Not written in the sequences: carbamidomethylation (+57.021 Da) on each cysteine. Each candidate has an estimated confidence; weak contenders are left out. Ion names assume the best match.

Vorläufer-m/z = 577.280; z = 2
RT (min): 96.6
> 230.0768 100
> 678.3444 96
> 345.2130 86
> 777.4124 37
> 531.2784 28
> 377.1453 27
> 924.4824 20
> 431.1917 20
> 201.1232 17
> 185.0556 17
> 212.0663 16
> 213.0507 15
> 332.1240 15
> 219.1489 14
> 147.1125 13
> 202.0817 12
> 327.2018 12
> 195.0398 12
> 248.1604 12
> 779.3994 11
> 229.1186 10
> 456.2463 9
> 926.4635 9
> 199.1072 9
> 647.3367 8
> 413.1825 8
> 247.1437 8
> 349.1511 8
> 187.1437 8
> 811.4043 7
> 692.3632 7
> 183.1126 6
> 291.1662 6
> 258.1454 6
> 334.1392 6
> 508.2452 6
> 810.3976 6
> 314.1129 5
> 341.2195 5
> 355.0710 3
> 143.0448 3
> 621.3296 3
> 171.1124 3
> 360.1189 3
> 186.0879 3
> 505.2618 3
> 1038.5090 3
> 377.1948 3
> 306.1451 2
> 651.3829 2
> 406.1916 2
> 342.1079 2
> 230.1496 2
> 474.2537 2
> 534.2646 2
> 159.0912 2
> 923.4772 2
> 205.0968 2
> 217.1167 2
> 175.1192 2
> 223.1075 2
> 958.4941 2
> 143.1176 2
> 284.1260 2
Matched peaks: 147.1125 y1 +K, 248.1604 y2 +T, 345.2130 y3 +P, 474.2537 y4 +E, 531.2784 y5 +G, 678.3444 y6 +F, 777.4124 y7 +V, 924.4824 y8 +F, 230.0768 b2 +DN, 377.1453 b3 +F, 230.1496 y2-H2O, 327.2018 y3-H2O, 456.2463 y4-H2O, 212.0663 b2-H2O, 213.0507 b2-NH3, 360.1189 b3-NH3, 202.0817 a2, 349.1511 a3, 171.1124 int(PT-CO), 199.1072 int(PT), 205.0968 int(FG), 219.1489 int(FV-CO), 247.1437 int(FV), 284.1260 int(GEP), 334.1392 int(FGE), 431.1917 int(FGEP)
Candidates:
  DNFVFGEPTK: 0.99
Intensity explained: 72%
Cleavages seen: 8 of 9
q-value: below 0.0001
From protein: mannose-1-phosphate guanylyltransferase (B9G79_04565, A0A1Z3N5X9)
Residues: 305-314
Species: Bdellovibrio bacteriovorus
Neutral mass: 1152.545 Da
Order taken from the database: D1-N2
Probably mixed in: IDIYAAVDSGK/2 at m/z 576.30, with 229.1186 b2, 291.1662 y3, 406.1916 y4, 505.2618 b4, 647.3367 b6, 810.3976 y8, 923.4772 y9, 1038.5090 y10

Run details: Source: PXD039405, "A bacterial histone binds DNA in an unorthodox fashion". The sample was digested using trypsin. The technique used to fragment the peptides was HCD.